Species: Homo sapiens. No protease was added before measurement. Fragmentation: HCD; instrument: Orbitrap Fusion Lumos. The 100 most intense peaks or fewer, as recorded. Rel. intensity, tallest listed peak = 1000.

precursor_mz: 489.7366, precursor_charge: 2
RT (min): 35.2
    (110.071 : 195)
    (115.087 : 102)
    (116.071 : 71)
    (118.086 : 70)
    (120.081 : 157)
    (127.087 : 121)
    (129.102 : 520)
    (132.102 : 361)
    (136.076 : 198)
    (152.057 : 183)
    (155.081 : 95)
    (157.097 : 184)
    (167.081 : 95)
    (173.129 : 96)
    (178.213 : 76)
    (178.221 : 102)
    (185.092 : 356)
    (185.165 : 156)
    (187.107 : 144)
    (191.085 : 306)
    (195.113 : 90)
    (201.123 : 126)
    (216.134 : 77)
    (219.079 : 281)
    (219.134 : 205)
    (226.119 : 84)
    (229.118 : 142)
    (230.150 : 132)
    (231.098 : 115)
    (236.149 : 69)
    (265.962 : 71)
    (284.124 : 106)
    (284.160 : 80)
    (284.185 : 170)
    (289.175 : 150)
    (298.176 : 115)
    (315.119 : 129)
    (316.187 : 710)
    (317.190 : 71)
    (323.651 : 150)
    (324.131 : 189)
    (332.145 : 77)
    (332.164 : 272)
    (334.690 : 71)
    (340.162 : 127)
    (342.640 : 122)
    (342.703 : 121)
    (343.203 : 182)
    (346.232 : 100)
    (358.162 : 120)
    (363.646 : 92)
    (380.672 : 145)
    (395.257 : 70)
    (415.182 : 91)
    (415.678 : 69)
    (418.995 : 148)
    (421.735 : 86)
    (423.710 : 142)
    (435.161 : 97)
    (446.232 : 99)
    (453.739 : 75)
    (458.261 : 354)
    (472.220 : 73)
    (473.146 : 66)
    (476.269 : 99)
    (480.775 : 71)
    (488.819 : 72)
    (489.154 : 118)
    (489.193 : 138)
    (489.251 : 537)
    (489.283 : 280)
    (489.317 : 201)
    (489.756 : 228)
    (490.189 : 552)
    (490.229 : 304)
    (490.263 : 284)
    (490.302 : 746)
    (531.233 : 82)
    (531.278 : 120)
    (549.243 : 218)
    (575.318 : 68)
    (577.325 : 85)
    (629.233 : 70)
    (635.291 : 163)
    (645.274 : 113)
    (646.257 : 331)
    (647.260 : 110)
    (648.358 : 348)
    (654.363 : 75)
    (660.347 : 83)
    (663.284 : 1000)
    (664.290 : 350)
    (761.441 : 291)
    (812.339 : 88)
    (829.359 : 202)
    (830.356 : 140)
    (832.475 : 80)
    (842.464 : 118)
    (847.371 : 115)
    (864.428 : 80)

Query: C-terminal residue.
Leucine or isoleucine (L/I).

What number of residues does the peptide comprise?
9 residues in total.

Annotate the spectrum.
132.102: y1 +L
219.134: y2 +S
316.187: y3 +P
864.428: y8
340.162: b3 +NPQ
663.284: b6 +HGE
332.145: b6²⁺
380.672: b7²⁺ +P
847.371: b8 +S
201.123: y2-H2O
298.176: y3-H2O
423.710: y8-H2O²⁺
645.274: b6-H2O
646.257: b6-NH3
829.359: b8-H2O
415.182: b8-H2O²⁺
415.678: b8-NH3²⁺
635.291: a6
284.124: int(GEP)
324.131: int(HGE)
549.243: int(PQHGE)
110.071: imm(H)
317.190: y3+i
647.260: b6-NH3+i
664.290: b6+i
830.356: b8-H2O+i

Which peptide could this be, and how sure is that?
NPQHGEPSL
Confidence in the match: 98%
Other possibilities: none

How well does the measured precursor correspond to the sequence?
Theory gives m/z 489.7356; the error is then +2.0 ppm.

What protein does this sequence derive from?
Hepatocyte growth factor-like protein (MST1, P26927), residues 544 to 552.